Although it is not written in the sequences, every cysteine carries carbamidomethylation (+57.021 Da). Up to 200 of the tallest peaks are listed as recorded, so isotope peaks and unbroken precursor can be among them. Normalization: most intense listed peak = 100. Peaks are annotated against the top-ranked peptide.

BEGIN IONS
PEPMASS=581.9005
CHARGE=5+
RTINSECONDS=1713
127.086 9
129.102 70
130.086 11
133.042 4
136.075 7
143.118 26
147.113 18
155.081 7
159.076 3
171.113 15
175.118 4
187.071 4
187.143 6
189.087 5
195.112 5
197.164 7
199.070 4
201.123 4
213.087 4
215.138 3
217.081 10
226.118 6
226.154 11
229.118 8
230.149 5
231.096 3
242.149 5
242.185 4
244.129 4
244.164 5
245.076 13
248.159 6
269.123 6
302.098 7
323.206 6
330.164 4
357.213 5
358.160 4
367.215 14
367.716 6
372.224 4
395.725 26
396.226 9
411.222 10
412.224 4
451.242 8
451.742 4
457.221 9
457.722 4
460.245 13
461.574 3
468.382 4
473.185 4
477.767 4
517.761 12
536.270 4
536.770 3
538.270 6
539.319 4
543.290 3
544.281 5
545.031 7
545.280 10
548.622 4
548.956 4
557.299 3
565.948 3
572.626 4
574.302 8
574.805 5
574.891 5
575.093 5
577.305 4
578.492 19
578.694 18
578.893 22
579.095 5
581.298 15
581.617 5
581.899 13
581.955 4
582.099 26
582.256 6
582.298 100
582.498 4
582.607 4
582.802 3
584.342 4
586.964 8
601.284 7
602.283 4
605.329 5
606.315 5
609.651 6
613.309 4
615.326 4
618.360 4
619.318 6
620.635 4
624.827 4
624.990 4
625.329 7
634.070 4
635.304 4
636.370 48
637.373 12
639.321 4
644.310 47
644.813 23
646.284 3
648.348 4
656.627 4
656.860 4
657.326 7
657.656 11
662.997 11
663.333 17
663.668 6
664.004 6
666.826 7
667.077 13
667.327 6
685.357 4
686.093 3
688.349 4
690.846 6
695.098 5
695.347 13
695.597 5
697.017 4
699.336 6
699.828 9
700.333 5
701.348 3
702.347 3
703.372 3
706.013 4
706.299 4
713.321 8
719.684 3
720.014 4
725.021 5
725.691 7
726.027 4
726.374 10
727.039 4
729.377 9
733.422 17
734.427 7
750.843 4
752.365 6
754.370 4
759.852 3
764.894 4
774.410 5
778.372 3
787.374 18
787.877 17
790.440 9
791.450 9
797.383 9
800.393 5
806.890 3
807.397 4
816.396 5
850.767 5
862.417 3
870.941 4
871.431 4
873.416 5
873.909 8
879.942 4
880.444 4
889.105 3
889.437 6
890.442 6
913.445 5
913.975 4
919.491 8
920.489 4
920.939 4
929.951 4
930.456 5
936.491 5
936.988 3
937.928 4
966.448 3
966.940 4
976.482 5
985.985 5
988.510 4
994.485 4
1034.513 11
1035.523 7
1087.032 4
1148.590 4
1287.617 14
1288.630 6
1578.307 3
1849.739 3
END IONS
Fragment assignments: y1 (147.113) | y2 (248.159) | y3 (411.222) | y4 (539.319) | y5 (636.370) | y6 (733.422) | y6^2 (367.215) | y7 (790.440) | y7^2 (395.725) | y8 (919.491) | y8^2 (460.245) | y9 (1034.513) | y9^2 (517.761) | y10^2 (574.302) | y11^2 (624.827) | y14^2 (797.383) | y17^2 (976.482) | y19^3 (726.374) | b2 (242.185) | b3 (357.213) | b5 (601.284) | b6 (729.377) | b8^2 (477.767) | b11^2 (656.860) | b13^2 (764.894) | b15^2 (879.942) | b15^3 (586.964) | b16^2 (936.491) | b17^3 (662.997) | b18^3 (706.013) | b19^2 (1087.032) | b19^3 (725.021) | y1-18 (129.102) | y1-17 (130.086) | y2-18 (230.149) | y5-18 (618.360) | y8-18^2 (451.242) | b11-17^2 (648.348) | b15-18^2 (870.941) | b15-17^2 (871.431) | precursor-17^5 (578.492) | precursor^5 (581.899) | internal DEG (302.098) | internal PPK (323.206) | internal TLD (330.164) | internal LN[Deamidated]E (358.160) | internal LN[Deamidated]ED (473.185) | internal PKETK (584.342) | imm. Y (136.075) | y6^2+i (367.716) | y7^2+i (396.226) | y3+i (412.224) | y8-18^2+i (451.742) | y10^2+i (574.805) | precursor-17^5+i (578.694) | precursor-17^5+2i (578.893) | precursor-17^5+3i (579.095) | precursor^5+i (582.099) | b5+i (602.283) | y5+i (637.373) | b17^3+i (663.333) | b17^3+2i (663.668) | b17^3+3i (664.004) | y6+i (734.427) | y7+i (791.450) | b15^2+i (880.444) | y8+i (920.489) | b16^2+i (936.988) | y9+i (1035.523)
Peptide call: KLN[Deamidated]EDKPKETKSEETLDEGPPKYTK
Match confidence: very strong, 99%
Competing matches: none close
PTMs: deamidation on N3; Molecular formula: C126H205N31O47; Mass error: +2.0 ppm; Intensity explained: 43%; Protein: Peptidyl-prolyl cis-trans isomerase FKBP3 (FKBP3, Q00688); Neutral mass: 2904.466 Da

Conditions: This sample is of Homo sapiens origin. Conditions of this sample: clinical group: histologically normal; time: fetal; material: liver; extract: basic reversed-phase peptide fractionation; method: basic reversed-phase fractionation, LTQ Orbitrap Elite; fraction: 01. The method of fragmentation was HCD.